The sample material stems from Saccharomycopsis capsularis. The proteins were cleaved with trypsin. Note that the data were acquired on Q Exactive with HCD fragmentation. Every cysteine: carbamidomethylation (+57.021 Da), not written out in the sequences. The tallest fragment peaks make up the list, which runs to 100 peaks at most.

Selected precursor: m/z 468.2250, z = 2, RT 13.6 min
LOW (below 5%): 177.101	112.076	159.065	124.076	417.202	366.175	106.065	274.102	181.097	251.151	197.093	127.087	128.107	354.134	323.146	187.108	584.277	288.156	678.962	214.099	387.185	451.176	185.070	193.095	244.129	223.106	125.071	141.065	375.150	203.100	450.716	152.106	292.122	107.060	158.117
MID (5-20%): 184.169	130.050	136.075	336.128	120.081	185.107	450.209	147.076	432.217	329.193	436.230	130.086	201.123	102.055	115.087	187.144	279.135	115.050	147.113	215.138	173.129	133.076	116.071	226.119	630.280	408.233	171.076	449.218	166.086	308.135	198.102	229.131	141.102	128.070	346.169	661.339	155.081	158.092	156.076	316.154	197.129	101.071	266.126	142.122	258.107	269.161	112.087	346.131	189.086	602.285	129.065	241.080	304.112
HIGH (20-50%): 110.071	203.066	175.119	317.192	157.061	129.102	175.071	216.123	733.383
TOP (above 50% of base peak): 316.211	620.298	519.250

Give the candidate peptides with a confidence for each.
SDLTSDAAR, probability 99%

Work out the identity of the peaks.
y_6: 620.30
y_5: 519.25
b_2: 203.07
y_1: 175.12
y_3: 317.19
a_2: 175.07
y_7: 733.38
y_4: 432.22
y_2-NH3: 229.13
y_1-NH3: 158.09
internal-DAA: 258.11
imm(R-NH3): 112.09
y_6-H2O: 602.29
internal-TSD: 304.11
internal-SDA: 274.10
a_3: 288.16
internal-TSDA: 375.15